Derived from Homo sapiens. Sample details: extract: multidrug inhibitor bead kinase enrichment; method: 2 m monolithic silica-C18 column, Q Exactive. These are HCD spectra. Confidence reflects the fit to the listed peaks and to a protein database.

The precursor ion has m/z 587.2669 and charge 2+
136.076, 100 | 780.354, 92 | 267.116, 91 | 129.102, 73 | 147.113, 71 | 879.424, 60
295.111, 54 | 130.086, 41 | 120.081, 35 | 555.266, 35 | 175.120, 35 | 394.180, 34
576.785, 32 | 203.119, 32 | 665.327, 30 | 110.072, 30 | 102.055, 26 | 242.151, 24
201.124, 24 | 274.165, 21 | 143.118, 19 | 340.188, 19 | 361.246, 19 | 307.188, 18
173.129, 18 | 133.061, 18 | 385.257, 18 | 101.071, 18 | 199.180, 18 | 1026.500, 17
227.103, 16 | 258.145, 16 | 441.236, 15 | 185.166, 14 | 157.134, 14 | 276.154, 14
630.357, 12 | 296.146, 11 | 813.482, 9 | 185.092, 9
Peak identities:
y1: 147.113
y6: 665.327
y7: 780.354
y8: 879.424
y9: 1026.500
b2: 295.111
b3: 394.180
y1-H2O: 129.102
y1-NH3: 130.086
a2: 267.116
prec-CH4SO 2+: 555.266
immonium F: 120.081
Best hit: M(ox)FVDSSC(cam)ALK (very strong)
Modified residues: oxidation on M1 and carbamidomethylation on C7
Theoretical neutral mass: 1172.5206 Da
Cleavages seen: 5 of 9
Organism: Homo sapiens
Measured neutral mass: 1172.519 Da